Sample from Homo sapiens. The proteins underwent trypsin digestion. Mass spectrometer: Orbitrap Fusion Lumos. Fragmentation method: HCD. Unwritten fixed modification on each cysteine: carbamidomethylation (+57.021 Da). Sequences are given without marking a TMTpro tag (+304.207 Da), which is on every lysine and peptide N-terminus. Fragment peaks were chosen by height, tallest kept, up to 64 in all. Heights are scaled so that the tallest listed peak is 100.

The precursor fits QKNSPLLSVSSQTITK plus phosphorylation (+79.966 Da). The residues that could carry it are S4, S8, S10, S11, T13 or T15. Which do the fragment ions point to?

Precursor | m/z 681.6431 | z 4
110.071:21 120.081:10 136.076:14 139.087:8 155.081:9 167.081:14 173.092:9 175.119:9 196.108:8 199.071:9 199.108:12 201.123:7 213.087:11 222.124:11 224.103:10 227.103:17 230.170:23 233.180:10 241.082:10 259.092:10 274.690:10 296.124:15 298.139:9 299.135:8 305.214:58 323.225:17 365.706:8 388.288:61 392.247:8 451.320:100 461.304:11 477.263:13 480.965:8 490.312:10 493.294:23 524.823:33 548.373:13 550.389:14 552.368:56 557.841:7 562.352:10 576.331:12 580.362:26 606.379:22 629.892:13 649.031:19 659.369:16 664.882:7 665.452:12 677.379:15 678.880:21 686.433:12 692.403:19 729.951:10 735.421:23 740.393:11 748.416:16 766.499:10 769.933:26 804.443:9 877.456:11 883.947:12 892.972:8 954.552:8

Localized to S4: QKNS(ph)PLLSVSSQTITK. S4 fits b6++ at 678.880 and b7++ at 735.421; the alternative, S8, fails to. The modification must be on S4, not on S10, to fit b6++ at 678.880 and b7++ at 735.421. Evidence: b6++ at 678.880 and b7++ at 735.421. Fits S4. Does not fit S11.

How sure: very strong
What each peak is:
ion	m/z
y1	451.320
whole tag	305.214
y2	552.368
b4-H3PO4++	524.823
b8-H2O++	769.933
b7++	735.421
b6++	678.880
b6-H3PO4++	629.892
b7-H3PO4++	686.433
y3	665.452
b8-H3PO4++	729.951
y4	766.499
b3++	490.312